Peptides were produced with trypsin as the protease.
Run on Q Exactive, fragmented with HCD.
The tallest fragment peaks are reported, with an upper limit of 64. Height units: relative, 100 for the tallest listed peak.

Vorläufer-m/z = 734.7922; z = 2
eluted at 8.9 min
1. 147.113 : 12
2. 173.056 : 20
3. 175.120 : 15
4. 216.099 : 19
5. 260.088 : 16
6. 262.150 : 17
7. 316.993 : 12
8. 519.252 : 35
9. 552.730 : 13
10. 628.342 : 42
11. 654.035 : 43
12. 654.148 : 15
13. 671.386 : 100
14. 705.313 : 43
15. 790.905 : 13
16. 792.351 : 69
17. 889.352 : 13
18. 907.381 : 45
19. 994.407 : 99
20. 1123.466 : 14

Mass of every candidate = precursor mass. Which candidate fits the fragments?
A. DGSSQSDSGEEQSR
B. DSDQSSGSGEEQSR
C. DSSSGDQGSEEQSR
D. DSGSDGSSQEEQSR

DGSSQSDSGEEQSR, option A. Ion matches (b and y): 9 for A, 5 for B, 4 for C and 4 for D.

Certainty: confident
Matched peaks: 175.12: y1 +R; 262.15: y2 +S; 519.25: y4 +EQ; 705.31: y6 +GE; 792.35: y7 +S; 907.38: y8 +D; 994.41: y9 +S; 173.06: b2 +DG; 260.09: b3 +S; 889.35: y8-H2O; 552.73: y10-H2O^2+; 216.10: int(SQ)